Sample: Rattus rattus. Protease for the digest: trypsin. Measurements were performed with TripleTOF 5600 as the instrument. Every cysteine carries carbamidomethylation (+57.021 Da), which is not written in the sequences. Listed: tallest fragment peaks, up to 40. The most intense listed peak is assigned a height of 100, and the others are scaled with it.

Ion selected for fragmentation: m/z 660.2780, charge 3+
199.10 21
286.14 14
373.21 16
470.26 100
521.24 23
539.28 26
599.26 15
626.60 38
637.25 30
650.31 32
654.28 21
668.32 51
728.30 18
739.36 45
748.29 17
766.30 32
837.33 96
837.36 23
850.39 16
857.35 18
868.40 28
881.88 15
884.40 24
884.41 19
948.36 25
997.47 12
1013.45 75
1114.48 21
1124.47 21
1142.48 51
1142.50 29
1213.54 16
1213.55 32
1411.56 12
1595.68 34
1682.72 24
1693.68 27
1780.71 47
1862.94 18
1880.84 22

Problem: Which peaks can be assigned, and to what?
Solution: 373.21 y3 +PEK; 470.26 y4 +P; 637.25 y5 +S(+79.97); 766.30 y6 +E; 837.33 y7 +A; 1693.68 y14; 1780.71 y15 +S; 626.60 y16^3 +P; 286.14 b3 +TPS; 884.40 b8; 1013.45 b9 +E; 1142.48 b10 +E; 1213.54 b11 +A; 539.28 y5-98; 668.32 y6-98; 748.29 y6-18; 739.36 y7-98; 868.40 y8-98; 948.36 y8-18; 997.47 y9-98; 1595.68 y14-98; 1682.72 y15-98; 1124.47 b10-18; 1411.56 b13-98; 654.28 parent-18^3; 599.26 int(PKEED)

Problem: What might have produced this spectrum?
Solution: TPSPKEEDEEAES(+79.97)PPEK (prob. 99%)